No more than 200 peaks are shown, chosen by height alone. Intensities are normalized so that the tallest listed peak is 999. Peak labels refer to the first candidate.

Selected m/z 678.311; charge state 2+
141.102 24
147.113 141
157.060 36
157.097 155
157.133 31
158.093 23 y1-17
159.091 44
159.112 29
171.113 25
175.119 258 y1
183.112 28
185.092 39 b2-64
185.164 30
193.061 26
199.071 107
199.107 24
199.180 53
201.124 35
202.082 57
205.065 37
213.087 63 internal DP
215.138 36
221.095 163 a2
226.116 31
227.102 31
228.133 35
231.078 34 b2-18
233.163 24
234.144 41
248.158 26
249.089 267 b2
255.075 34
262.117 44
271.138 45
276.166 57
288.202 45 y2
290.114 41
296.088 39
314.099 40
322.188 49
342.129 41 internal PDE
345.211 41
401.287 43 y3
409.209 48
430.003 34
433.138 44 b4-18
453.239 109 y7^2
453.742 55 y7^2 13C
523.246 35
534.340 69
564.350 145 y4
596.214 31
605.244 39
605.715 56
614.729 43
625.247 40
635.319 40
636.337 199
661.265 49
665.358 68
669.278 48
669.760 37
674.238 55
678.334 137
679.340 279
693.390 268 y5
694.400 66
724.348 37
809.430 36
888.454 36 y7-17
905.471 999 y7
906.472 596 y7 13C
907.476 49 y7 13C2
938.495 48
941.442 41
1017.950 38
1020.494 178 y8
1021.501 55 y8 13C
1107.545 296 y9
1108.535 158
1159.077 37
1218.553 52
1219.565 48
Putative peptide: M[Oxidation]TSDPDEYLLR (firm, 99%)
Explained intensity: 53%; Backbone bonds with an ion: 8 of 10; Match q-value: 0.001; From protein: Zinc finger CCCH-type antiviral protein 1 (Zc3hav1, Q8K3Y6); Precursor neutral mass: 1354.607 Da; Stretches of unproven order: M1-T2, P5-D6

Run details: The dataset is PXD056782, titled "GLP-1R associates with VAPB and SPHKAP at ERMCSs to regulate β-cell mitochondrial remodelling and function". Sample origin: Rattus norvegicus. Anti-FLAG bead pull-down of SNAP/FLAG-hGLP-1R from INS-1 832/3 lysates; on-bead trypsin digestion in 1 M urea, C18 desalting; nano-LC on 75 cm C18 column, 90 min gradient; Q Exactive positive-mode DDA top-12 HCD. Recorded for this sample: material: beta cell line (insulinoma cells); extract: anti-FLAG co-immunoprecipitate, on-bead tryptic digest. enzyme=trypsin. Instrument: Q Exactive, HCD.